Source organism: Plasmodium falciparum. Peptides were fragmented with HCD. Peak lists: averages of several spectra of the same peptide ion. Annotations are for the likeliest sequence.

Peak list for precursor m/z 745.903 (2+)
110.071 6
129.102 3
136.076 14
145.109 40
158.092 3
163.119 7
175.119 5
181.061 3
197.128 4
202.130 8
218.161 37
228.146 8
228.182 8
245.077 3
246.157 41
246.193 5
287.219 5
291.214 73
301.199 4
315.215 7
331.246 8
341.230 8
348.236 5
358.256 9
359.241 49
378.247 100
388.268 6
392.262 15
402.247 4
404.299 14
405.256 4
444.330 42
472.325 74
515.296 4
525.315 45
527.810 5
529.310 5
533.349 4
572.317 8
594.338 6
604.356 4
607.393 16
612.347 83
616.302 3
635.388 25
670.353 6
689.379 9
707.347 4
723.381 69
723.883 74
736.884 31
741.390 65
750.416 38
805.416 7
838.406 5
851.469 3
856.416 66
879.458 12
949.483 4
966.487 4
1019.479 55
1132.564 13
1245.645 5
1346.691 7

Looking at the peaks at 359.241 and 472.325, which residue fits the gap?
A difference of 113.084 is observed; it matches leucine or isoleucine (L/I), residue mass 113.084.

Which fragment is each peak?
  291.214 y1 +K[+144.1021]
  378.247 y2 +S
  525.315 y3 +F
  612.347 y4 +S
  741.390 y5 +E
  856.416 y6 +D
  1019.479 y7 +Y
  1132.564 y8 +L
  1245.645 y9 +I
  246.157 b1 +[+144.1021]-T
  359.241 b2 +I
  472.325 b3 +L
  635.388 b4 +Y
  750.416 b5 +D
  879.458 b6 +E
  966.487 b7 +S
  594.338 y4-18
  723.381 y5-18
  838.406 y6-18
  341.230 b2-18
  218.161 a1
  331.246 a2
  444.330 a3
  607.393 a4
  851.469 a6
  245.077 int. DE
  136.076 immonium Y
  145.109 whole tag

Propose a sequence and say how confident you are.
[+144.1021]-TILYDESFSK[+144.1021] [firm, 99%]

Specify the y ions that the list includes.
y1, y2, y3, y4, y5, y6, y7, y8 and y9.